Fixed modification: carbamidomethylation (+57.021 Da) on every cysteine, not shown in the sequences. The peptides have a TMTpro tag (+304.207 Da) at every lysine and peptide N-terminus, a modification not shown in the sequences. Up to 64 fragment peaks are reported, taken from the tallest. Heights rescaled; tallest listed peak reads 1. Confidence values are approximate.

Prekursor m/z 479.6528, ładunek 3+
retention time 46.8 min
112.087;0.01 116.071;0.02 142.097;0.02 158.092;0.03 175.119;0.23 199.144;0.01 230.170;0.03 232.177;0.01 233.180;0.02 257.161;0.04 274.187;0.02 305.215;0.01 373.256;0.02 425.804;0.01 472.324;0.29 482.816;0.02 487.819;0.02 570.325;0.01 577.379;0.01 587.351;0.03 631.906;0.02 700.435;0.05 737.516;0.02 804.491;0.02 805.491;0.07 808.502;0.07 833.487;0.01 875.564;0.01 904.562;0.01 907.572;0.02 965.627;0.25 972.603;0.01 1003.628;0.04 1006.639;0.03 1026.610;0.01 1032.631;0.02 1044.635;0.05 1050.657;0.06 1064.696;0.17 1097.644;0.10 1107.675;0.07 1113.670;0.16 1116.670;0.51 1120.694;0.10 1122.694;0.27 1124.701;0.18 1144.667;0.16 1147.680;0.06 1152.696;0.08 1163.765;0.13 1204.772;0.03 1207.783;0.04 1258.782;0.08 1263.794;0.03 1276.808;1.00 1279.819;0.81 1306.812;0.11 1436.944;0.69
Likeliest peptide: KLDVVVR (confidence 0.99)
Chemical formula: C53[13C]14H119N13[15N]4O16
Theoretical neutral mass: 1435.9372 Da
Mass error: -0.4 ppm
Explained intensity: 31%
Cleavages seen: 6 of 6
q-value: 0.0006
Observed mass: 1435.937 Da
Peak identities: 1436.944 [prec], 472.324 [y4], 965.627 [b3], 175.119 [y1], 1064.696 [b4], 1163.765 [b5], 700.435 [y6], 257.161 [y2-NH3], 587.351 [y5], 158.092 [y1-NH3], 737.516 [b1], 274.187 [y2], 373.256 [y3], 305.215 [intact tag], 112.087 [imm. R-NH3], 425.804 [b2(2+)], 570.325 [y5-NH3]

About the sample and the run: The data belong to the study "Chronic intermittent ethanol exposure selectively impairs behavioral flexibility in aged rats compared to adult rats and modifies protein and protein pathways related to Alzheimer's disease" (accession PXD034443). The sample material stems from Rattus norvegicus. The sample: material: hippocampus; time: aged (70 weeks old at start); tmt mix: ethanol gavage and water gavage rats; fraction: 14. The digesting enzyme was trypsin. Spectra were acquired on Q Exactive HF.